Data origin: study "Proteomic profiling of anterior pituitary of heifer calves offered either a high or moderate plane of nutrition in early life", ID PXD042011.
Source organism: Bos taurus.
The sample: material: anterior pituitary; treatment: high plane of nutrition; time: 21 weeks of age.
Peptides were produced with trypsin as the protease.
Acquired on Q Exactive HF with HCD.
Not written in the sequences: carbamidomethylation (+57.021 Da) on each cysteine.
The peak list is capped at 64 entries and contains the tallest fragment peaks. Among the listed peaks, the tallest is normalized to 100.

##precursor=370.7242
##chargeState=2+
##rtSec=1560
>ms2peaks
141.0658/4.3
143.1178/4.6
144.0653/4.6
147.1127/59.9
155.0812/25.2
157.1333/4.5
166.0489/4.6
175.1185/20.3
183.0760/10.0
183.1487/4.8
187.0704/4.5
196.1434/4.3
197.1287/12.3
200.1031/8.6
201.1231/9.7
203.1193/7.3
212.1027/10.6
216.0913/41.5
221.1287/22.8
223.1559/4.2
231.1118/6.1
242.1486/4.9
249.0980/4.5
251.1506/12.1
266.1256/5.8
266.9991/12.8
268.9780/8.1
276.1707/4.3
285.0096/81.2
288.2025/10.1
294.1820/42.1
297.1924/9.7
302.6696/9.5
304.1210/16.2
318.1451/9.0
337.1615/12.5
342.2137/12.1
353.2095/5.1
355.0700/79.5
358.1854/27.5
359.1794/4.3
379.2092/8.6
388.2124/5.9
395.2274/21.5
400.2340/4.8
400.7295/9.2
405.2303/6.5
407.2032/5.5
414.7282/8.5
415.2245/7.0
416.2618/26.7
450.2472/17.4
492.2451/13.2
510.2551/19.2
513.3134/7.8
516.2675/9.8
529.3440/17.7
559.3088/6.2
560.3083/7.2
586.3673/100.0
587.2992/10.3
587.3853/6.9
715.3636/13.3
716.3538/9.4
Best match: GPGLQLR, probability 99%
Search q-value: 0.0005
Source protein: Chromogranin-A (CHGA, P05059)
Protein positions: 377-383
Observed mass: 739.434 Da
Labelled peaks:
- y5, 586.3673
- y3, 416.2618
- b2, 155.0812
- y1, 175.1185
- y4, 529.3440
- y6^2, 342.2137
- b3, 212.1027
- y2, 288.2025